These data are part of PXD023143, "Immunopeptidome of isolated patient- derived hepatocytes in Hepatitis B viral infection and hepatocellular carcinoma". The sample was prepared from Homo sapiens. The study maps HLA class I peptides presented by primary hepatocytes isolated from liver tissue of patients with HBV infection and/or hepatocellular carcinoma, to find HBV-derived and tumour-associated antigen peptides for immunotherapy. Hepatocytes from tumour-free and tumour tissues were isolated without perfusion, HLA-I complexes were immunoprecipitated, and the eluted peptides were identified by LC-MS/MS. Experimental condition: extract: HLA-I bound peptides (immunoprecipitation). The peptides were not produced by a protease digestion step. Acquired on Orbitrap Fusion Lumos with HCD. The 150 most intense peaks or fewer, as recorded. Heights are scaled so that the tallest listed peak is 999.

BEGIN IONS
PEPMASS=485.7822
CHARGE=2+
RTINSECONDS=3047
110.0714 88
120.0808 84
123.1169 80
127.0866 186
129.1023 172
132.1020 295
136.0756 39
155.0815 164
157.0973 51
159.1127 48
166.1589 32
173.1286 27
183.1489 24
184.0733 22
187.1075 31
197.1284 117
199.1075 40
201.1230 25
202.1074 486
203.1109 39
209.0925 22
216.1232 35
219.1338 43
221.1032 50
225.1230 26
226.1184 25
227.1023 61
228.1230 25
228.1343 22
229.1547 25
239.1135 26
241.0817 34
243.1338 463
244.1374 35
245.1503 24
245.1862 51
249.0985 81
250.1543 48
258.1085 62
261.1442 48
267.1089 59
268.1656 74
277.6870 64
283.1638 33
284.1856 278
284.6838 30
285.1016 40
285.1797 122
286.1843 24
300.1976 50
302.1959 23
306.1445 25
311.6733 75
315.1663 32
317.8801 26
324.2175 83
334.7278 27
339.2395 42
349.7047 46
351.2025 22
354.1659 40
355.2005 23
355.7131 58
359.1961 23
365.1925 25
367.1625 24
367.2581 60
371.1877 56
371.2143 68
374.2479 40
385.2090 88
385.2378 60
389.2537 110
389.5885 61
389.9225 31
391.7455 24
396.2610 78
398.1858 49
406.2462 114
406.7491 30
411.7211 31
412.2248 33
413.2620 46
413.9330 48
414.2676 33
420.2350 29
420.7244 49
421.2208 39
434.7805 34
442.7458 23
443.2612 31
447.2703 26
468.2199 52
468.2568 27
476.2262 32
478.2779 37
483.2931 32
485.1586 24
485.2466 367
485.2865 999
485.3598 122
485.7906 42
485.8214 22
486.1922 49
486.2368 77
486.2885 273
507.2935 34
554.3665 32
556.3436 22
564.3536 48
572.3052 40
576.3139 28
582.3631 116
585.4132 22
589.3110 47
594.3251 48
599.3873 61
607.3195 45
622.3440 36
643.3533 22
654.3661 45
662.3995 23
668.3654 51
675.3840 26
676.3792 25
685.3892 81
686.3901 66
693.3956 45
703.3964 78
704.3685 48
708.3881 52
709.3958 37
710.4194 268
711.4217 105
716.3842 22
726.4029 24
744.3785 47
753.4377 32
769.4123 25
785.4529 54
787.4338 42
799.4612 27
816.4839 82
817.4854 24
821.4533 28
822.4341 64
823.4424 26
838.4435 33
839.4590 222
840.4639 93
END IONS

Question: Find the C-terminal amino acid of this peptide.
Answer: L/I = leucine or isoleucine.

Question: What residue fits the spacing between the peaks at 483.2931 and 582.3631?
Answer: Gap 99.0700: valine (V), residue mass 99.0684.

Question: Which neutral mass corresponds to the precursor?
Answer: Multiplying (m/z − 1.00728) by 2 gives a neutral mass of 969.550 Da.

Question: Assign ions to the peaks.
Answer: y1 = 132.1020 | y2 = 261.1442 | y6 = 703.3964 | y7 = 816.4839 | b2 = 155.0815 | b3 = 268.1656 | b4 = 396.2610 | b5 = 483.2931 | b6 = 582.3631 | b7 = 710.4194 | b7(2+) = 355.7131 | b8 = 839.4590 | b8(2+) = 420.2350 | y2-H2O = 243.1338 | y6-H2O = 685.3892 | y7-NH3 = 799.4612 | b3-H2O = 250.1543 | b6-H2O = 564.3536 | b7-NH3 = 693.3956 | b8-H2O = 821.4533 | b8-NH3 = 822.4341 | b8-NH3(2+) = 411.7211 | a2 = 127.0866 | a6 = 554.3665 | internal-SVQ = 315.1663 | internal-PLK = 339.2395 | internal-KSVQ = 443.2612 | y2-H2O M+1 = 244.1374 | y6-H2O M+1 = 686.3901 | b7 M+1 = 711.4217 | y7 M+1 = 817.4854 | b8-NH3 M+1 = 823.4424 | b8 M+1 = 840.4639

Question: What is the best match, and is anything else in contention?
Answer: GPLKSVQEL (confident, 99%)